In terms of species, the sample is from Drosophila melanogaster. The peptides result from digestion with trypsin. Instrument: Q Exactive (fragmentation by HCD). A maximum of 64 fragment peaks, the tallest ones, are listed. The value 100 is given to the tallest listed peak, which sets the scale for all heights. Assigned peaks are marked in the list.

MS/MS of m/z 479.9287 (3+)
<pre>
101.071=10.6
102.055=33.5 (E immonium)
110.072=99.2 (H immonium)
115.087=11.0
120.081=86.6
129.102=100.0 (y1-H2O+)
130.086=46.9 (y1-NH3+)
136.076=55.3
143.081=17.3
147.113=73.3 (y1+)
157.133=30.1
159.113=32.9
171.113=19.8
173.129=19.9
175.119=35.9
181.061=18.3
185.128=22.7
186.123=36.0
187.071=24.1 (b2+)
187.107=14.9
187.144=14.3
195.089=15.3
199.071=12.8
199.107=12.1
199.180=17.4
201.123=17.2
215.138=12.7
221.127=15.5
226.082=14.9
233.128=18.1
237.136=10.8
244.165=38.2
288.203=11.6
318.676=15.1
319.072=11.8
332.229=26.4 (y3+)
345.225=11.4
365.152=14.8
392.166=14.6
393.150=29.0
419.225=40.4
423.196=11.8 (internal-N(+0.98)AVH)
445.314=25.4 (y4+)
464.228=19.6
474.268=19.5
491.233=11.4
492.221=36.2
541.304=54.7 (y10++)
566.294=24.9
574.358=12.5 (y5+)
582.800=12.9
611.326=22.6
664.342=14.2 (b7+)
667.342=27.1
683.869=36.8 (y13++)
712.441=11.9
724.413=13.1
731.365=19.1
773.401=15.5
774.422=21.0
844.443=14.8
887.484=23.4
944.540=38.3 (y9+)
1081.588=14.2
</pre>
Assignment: AN(+0.98)AVHGLAEEIGKK - very high, 99%
Chemical formula: C62H104N18O21
Calculated monoisotopic mass: 1436.7623 Da
Precursor mass error: +1.3 ppm
Source protein: Putative RNA-binding protein Alsin2 (Alsin2, Q9VVI1)
Residues: 128-141
Precursor neutral mass: 1436.764 Da